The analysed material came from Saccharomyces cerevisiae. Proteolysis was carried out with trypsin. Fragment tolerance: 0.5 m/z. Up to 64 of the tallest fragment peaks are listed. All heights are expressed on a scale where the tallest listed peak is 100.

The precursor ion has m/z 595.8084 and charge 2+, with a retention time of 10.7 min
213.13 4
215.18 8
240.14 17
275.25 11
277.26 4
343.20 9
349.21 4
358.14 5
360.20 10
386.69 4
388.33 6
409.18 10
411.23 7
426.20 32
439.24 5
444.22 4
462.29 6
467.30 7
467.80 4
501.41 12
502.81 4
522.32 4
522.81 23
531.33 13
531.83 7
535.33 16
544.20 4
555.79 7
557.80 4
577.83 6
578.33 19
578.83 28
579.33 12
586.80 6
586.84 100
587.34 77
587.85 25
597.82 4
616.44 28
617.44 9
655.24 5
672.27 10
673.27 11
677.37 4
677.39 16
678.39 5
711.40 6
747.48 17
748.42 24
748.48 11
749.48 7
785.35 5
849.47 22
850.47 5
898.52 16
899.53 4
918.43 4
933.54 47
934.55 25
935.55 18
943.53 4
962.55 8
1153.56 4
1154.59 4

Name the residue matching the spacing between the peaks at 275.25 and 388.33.
A difference of 113.08 is observed; it matches leucine or isoleucine (L/I), residue mass 113.08.

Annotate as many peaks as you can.
240.14,b2-H2O
275.25,y2
388.33,y3
426.20,b4-H2O
444.22,b4
467.30,y8 2+
501.41,y4
531.33,y9 2+
586.84,precursor-H2O 2+
616.44,y5
617.44,y5 isotope
672.27,b6-H2O
673.27,b6-NH3
747.48,y6
785.35,b7-H2O
898.52,b8-H2O
933.54,y8
934.55,y8 isotope

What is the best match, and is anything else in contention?
1) EQGEMDIIKK [0.99]

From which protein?
Altered inheritance of mitochondria protein 41, mitochondrial (AIM41, Q12032), residues 105 to 114.

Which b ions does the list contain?
b4.

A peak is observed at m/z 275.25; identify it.
m/z 275.25, ion y2, the last 2 residues (KK), charge 1+.